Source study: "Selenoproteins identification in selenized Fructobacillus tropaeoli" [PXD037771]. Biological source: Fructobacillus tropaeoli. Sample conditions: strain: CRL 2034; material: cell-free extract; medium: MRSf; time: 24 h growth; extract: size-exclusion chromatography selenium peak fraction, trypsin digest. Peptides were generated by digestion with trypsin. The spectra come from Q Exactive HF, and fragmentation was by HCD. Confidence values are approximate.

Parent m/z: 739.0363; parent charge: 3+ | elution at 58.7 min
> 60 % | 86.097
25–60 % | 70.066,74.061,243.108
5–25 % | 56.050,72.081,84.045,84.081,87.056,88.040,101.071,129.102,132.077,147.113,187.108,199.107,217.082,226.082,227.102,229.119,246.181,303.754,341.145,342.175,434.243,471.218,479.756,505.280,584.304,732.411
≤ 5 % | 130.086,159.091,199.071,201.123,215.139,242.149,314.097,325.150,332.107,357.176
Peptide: NQVELQDTDLTPENLAGMVK
Reliability: 0.99
Formula: C93H155N25O35S
Mass error: +1.5 ppm
Matched intensity: 92%
Cleavages seen: 10 of 19
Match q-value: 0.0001
Protein's organism: Fructobacillus tropaeoli
Observed mass: 2214.087 Da
Order not fixed by the main ion series: N1-Q2, Q6-T11, P12-E13, N14-L15, G17-M18
Assignments: 70.066 immonium P, 72.081 immonium V, 74.061 y1^2, 84.045 immonium E-18, 84.081 immonium K-17, 86.097 immonium L/I, 87.056 a1, 88.040 immonium D, 101.071 immonium Q, 129.102 y1-18, 130.086 y1-17, 147.113 y1, 199.071 internal-DT-18, 199.107 internal-TP, 201.123 internal-VE-28, 215.139 internal-LT, 217.082 internal-DT, 226.082 b2-17, 227.102 internal-PE, 229.119 internal-VE, 242.149 internal-LQ, 243.108 b2, 246.181 y2, 314.097 internal-DTD-18, 325.150 b3-17, 332.107 internal-DTD, 341.145 internal-PEN, 342.175 b3, 357.176 internal-QVE, 434.243 y4, 471.218 b4, 479.756 y9^2, 505.280 y5, 584.304 b5, 732.411 y7